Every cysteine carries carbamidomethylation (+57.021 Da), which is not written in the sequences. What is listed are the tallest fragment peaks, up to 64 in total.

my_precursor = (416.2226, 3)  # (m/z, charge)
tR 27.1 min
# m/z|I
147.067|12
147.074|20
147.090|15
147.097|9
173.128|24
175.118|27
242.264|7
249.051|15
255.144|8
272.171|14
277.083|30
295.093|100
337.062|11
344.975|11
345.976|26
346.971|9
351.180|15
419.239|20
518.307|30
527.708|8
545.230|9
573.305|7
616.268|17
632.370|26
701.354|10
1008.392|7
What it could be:
- TGDRDAIVFPR, probability 0.99
Formula: C54H87N17O17
Monoisotopic mass: 1245.6466 Da
Mass error: -0.5 ppm
Matched intensity: 27%
From protein: tRNA N6-adenosine threonylcarbamoyltransferase (tsaD, A0QSS1)
Species: Mycolicibacterium smegmatis
Residues the ladder does not order: G2-D5
Fragment annotation:
y1: 175.118
y2-NH3: 255.144
y2: 272.171
y3: 419.239
y4: 518.307
b5: 545.230
y10(2+): 573.305
b6: 616.268

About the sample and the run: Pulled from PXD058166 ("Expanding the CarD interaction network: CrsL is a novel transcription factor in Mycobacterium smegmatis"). The sample analysed here came from Mycolicibacterium smegmatis. Recorded for this sample: material: cells; genotype: wild type (untagged); time: stationary phase (24 h); medium: Middlebrook 7H9 with 0.2% glycerol and 0.05% Tween 80; extract: anti-FLAG immunoprecipitation eluate. Enzyme: trypsin. The fragmentation method was HCD, and the measurements were made on Orbitrap Fusion Lumos.